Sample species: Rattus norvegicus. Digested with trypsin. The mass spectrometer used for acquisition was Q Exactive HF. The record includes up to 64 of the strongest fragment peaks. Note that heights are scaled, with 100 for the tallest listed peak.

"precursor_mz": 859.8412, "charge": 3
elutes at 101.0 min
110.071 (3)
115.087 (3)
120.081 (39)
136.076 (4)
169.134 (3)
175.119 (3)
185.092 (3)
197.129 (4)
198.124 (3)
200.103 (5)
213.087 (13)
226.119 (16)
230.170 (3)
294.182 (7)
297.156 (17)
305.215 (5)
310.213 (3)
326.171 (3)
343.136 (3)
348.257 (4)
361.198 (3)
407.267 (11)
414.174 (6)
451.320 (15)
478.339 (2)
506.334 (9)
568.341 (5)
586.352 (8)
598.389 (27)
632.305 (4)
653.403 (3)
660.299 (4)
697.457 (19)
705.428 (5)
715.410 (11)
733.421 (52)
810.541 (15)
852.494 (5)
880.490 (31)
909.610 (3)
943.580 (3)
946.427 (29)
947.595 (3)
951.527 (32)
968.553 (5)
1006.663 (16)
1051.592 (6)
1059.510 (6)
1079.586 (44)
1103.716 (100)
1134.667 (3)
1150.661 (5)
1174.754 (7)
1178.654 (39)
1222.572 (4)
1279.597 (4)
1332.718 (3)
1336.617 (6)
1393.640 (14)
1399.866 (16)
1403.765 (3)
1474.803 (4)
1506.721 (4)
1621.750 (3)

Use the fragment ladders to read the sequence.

For the precursor at m/z 859.8412 in charge state 3+, the neutral mass is 2576.502 Da.

y ions, from the C-terminus, starting at water plus a proton (19.018):
y1 451.320: +432.302 = K(+304.21)
y2 598.389: +147.069 = F
y3 697.457: +99.068 = V
y4 810.541: +113.084 = L/I
y5 909.610: +99.069 = V
y6 1006.663: +97.053 = P
y7 1103.716: +97.053 = P
y8 1174.754: +71.038 = A
y10 1399.866: +225.112 = possibly P + Q (order not shown)
From the last y ion to the intact peptide (MH+): 1177.64 = residues not identified by this step

Reading the b ions from the N-terminus, with a proton (1.007) as the start:
b? 586.352: +585.345 = residues not identified by this step
b? 733.421: +147.069 = F
b? 880.490: +147.069 = F
b? 951.527: +71.037 = A
b? 1079.586: +128.059 = Q
b? 1178.654: +99.068 = V
b? 1403.765: +225.111 = possibly P + Q (order not shown)
b? 1474.803: +71.038 = A

Combined: <gap 585.345>FFAQV<gap 225.111>APPVLVFK(+304.21). These steps give only the mass of each gap. L = Leu or Ile.

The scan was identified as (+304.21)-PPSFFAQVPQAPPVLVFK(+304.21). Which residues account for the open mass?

Gap 585.345 -> (+304.21)-PPS (585.345)
Gap 225.111 -> PQ (225.111)
Peptide mass: 2576.502 Da (calculated).

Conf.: 99%
Fragment assignments:
- 451.32: y1
- 598.39: y2
- 697.46: y3
- 810.54: y4
- 909.61: y5
- 1006.66: y6
- 1103.72: y7
- 1174.75: y8
- 1399.87: y10
- 586.35: b3
- 733.42: b4
- 880.49: b5
- 951.53: b6
- 1079.59: b7
- 1178.65: b8
- 1403.77: b10
- 1474.80: b11
- 568.34: b3-H2O
- 715.41: b4-H2O
- 705.43: a4
- 852.49: a5
- 1051.59: a7
- 1150.66: a8
- 169.13: internal VP-CO
- 185.09: internal PS
- 197.13: internal VP
- 198.12: internal PQ-CO
- 200.10: internal AQ
- 226.12: internal PQ
- 294.18: internal PPV
- 297.16: internal PQA
- 310.21: internal PVL
- 407.27: internal PPVL
- 506.33: internal PPVLV
- 653.40: internal PPVLVF
- 120.08: imm(F)
- 305.22: tag ion